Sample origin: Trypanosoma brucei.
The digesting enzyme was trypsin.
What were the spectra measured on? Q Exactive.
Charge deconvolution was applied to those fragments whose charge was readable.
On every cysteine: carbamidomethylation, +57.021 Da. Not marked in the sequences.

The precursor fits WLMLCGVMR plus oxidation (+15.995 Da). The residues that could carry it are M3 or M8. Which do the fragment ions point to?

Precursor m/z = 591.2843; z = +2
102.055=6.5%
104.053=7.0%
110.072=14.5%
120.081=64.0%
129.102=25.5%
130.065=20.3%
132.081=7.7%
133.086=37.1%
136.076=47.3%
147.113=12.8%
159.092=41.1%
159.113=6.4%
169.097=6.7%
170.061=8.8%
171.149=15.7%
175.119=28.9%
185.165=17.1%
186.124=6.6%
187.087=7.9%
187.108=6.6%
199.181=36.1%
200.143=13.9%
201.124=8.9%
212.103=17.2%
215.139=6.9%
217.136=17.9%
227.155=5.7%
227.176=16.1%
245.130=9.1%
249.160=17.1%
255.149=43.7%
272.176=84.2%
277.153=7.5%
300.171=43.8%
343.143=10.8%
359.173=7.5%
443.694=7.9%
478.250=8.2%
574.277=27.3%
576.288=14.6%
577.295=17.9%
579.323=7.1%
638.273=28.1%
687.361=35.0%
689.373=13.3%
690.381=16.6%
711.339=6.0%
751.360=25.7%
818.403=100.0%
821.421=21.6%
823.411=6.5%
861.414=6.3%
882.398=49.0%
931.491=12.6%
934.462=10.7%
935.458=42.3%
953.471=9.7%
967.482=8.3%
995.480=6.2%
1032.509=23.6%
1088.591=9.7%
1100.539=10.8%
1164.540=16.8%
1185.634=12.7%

The modified site is M8, giving WLMLCGVM[+15.9949]R. The signal assigned to y4 at 478.250, y5 at 638.273 and y6 at 751.360 is compatible with M8 and not with M3.

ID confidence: 99%
Fragment ions:
* 104.05 = imm M
* 159.09 = imm W
* 175.12 = y1
* 272.18 = a2
* 300.17 = b2
* 478.25 = y4
* 574.28 = y5-CH4SO
* 638.27 = y5
* 687.36 = y6-CH4SO
* 751.36 = y6
* 818.40 = y7-CH4SO
* 882.40 = y7
* 931.49 = y8-CH4SO
* 995.48 = y8